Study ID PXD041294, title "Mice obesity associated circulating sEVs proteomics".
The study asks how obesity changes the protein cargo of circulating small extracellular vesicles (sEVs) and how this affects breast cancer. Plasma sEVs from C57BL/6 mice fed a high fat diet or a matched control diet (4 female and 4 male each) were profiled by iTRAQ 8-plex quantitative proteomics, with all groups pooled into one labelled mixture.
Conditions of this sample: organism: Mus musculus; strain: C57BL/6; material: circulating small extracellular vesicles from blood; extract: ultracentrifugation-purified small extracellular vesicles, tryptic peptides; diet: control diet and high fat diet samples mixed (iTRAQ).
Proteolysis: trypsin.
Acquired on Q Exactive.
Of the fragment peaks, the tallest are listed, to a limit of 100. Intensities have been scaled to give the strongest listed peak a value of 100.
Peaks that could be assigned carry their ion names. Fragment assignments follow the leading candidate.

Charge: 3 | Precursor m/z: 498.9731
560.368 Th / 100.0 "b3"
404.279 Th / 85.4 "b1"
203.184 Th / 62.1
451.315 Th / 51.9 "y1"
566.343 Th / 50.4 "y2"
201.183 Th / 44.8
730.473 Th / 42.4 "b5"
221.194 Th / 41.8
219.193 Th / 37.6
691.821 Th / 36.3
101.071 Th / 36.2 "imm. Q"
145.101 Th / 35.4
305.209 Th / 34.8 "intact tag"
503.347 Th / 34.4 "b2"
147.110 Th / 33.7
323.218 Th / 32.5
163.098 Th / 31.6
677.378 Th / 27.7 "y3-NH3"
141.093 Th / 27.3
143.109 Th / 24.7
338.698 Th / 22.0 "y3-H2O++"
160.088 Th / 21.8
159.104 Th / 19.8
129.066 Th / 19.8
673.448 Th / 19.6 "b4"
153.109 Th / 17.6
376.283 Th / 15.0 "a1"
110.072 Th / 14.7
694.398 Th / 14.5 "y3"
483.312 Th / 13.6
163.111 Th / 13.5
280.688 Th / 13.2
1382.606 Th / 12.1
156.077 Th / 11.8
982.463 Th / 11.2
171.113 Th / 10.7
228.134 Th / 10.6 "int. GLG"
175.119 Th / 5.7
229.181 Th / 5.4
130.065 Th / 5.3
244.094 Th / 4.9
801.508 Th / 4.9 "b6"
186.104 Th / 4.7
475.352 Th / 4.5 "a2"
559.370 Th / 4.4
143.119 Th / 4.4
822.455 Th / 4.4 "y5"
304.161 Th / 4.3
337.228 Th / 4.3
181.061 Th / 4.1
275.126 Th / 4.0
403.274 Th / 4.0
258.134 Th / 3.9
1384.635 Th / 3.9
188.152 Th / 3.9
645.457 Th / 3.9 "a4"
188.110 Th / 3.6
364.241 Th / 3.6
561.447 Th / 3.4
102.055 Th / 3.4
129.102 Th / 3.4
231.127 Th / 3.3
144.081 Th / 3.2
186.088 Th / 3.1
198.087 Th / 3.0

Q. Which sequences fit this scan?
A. (+304.21)-VVGLGAQDK(+304.21), probability 99%

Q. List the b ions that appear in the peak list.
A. b1, b2, b3, b4, b5 and b6.